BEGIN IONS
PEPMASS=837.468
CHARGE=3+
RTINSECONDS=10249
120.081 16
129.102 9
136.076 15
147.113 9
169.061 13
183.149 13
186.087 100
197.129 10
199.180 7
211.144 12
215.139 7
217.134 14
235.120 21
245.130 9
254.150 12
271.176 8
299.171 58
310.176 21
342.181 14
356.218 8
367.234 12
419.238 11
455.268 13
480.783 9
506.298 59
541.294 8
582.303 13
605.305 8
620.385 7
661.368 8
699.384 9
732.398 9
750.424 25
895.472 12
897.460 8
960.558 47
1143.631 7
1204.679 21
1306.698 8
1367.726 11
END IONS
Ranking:
* ANLIEIAPHLAYPFPIMLPVYK	high
Mods: none | Monoisotopic mass: 2509.3807 Da | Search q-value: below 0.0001 | Protein match: Glycerol-3-phosphate dehydrogenase (DPMN_189351, A0A9D4DUQ8) | Position in protein: 146-167 | Neutral mass: 2509.382 Da | Residues whose order the peaks leave open: A1-N2, I4-E5, I6-Y12, P13-F14, P15-I16, M17-L18, P19-V20
Annotation:
  147.11 y1+
  310.18 y2+
  506.30 y4+
  750.42 y6+
  960.56 y8+
  480.78 y8++
  1204.68 y10+
  186.09 b2+
  299.17 b3+
  541.29 b5+
  129.10 y1-H2O+
  169.06 b2-NH3+
  271.18 a3+
  183.15 PI-CO internal
  197.13 PV internal
  211.14 PI internal
  217.13 PF-CO internal
  235.12 PH internal
  245.13 PF internal
  342.18 PFP internal
  356.22 LIE internal
  419.24 IAPH internal
  455.27 PFPI internal
  582.30 PHLAY internal
  699.38 PFPIML internal
  120.08 immonium F
  136.08 immonium Y

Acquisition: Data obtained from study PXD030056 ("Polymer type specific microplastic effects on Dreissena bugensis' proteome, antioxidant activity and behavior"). Species: Dreissena rostriformis bugensis. Sample conditions: material: digestive gland. Digestion enzyme: trypsin. Which instrument? Q Exactive HF-X.